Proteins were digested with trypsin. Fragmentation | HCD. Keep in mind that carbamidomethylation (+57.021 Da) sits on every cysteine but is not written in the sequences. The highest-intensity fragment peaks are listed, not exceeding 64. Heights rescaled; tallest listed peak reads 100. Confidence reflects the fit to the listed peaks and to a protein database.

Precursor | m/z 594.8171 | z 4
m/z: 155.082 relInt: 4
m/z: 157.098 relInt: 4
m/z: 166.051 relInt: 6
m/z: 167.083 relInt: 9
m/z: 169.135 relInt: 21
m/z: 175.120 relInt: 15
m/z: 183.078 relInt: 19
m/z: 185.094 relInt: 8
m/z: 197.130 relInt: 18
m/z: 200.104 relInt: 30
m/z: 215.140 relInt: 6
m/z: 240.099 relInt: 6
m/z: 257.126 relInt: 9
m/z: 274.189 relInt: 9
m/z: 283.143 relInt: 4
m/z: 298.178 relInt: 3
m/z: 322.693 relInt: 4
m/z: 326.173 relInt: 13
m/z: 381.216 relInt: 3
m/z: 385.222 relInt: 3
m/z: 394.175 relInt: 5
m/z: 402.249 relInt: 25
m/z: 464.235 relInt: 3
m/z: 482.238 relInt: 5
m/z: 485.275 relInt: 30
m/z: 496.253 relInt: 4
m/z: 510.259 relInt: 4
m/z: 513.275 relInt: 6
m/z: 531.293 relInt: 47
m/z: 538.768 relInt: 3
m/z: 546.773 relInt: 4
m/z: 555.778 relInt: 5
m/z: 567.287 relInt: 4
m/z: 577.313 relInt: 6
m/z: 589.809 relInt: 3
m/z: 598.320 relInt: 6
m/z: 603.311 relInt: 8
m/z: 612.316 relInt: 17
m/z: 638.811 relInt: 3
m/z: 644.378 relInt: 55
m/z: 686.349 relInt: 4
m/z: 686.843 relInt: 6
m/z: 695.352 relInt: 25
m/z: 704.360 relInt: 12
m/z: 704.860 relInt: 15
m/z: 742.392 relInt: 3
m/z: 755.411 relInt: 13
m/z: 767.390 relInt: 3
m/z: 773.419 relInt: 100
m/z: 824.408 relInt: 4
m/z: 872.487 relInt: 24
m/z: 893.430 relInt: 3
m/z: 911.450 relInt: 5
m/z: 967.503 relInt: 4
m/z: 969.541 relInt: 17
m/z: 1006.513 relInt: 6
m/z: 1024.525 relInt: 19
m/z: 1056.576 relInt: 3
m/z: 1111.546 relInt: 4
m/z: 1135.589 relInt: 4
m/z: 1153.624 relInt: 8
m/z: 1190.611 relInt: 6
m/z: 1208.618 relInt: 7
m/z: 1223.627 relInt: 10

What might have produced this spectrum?
AQGPGAFGSHLSLPSPVELEQVR
Match confidence: 0.99
Also possible: none

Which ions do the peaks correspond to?
175.120 = y(1) | 274.189 = y(2) | 402.249 = y(3) | 531.293 = y(4) | 644.378 = y(5) | 322.693 = y(5)++ | 773.419 = y(6) | 872.487 = y(7) | 969.541 = y(8) | 485.275 = y(8)++ | 1056.576 = y(9) | 1153.624 = y(10) | 577.313 = y(10)++ | 200.104 = b(2) | 257.126 = b(3) | 482.238 = b(6) | 555.778 = b(12)++ | 1223.627 = b(13) | 612.316 = b(13)++ | 704.360 = b(15)++ | 385.222 = y(3)-NH3 | 755.411 = y(6)-H2O | 183.078 = b(2)-NH3 | 240.099 = b(3)-NH3 | 394.175 = b(5)-NH3 | 546.773 = b(12)-H2O++ | 603.311 = b(13)-H2O++ | 695.352 = b(15)-H2O++ | 155.082 = GP internal | 157.098 = PS-CO internal | 167.083 = PS-H2O internal | 169.135 = PV-CO internal | 185.094 = PS internal | 197.130 = PV internal | 283.143 = QGP internal | 298.178 = SLP internal | 326.173 = PVE internal | 381.216 = PSPV internal | 510.259 = PSPVE internal | 704.860 = b(15)++ iso1

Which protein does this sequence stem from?
Ras and Rab interactor 1 (RIN1, Q13671), residues 474 to 496.

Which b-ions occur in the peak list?
b2, b3, b6, b12, b13 and b15.

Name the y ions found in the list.
y1, y2, y3, y4, y5, y6, y7, y8, y9 and y10.

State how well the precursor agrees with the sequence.
m/z (calc) = 594.8131; error = +6.7 ppm.